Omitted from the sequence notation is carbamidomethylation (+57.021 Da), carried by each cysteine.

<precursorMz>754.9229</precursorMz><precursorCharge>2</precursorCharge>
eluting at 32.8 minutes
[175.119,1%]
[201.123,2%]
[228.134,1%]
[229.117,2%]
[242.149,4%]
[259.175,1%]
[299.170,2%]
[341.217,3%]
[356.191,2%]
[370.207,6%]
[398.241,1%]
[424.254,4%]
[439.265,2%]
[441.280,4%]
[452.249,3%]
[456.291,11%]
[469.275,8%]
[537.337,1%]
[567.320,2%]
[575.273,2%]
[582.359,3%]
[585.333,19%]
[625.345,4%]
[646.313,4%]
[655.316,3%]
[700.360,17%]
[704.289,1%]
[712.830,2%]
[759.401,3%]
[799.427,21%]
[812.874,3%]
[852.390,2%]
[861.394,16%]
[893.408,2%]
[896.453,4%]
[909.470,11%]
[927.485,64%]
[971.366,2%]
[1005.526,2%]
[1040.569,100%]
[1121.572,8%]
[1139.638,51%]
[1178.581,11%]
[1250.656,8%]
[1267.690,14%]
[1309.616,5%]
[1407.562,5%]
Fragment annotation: 175.12 y1 +R, 456.29 y4 +PAI, 585.33 y5 +E, 700.36 y6 +D, 799.43 y7 +V, 927.49 y8 +Q, 1040.57 y9 +I, 1139.64 y10 +V, 1267.69 y11 +Q, 242.15 b3 +AGI, 370.21 b4 +Q, 469.28 b5 +V, 582.36 b6 +I, 439.27 y4-NH3, 567.32 y5-H2O, 909.47 y8-H2O, 625.35 y11-H2O²⁺, 452.25 b5-NH3, 441.28 a5, 228.13 int. QV, 299.17 int. GIQ, 341.22 int. IQV, 398.24 int. GIQV
Shortlist:
* AGIQVIQVDEPAIR 99%
Molecular formula: C66H113N19O21; Calculated monoisotopic mass: 1507.8358 Da; Precursor error: -3.0 ppm; Bond coverage: 9 of 13; Measured neutral mass: 1507.831 Da; Order not fixed by the main ion series: A1-I3, P11-I13

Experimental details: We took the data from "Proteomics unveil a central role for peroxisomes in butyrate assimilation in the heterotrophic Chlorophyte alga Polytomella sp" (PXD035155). The material is from Polytomella sp. SAG 198.80. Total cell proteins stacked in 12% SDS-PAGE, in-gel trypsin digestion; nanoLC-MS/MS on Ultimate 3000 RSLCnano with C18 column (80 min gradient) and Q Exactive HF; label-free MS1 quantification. The sample: strain: SAG 198.80; material: cells; medium: HBP medium with butyrate (1 gC/L); time: exponential growth phase. Digestion enzyme: trypsin. Run on Q Exactive HF.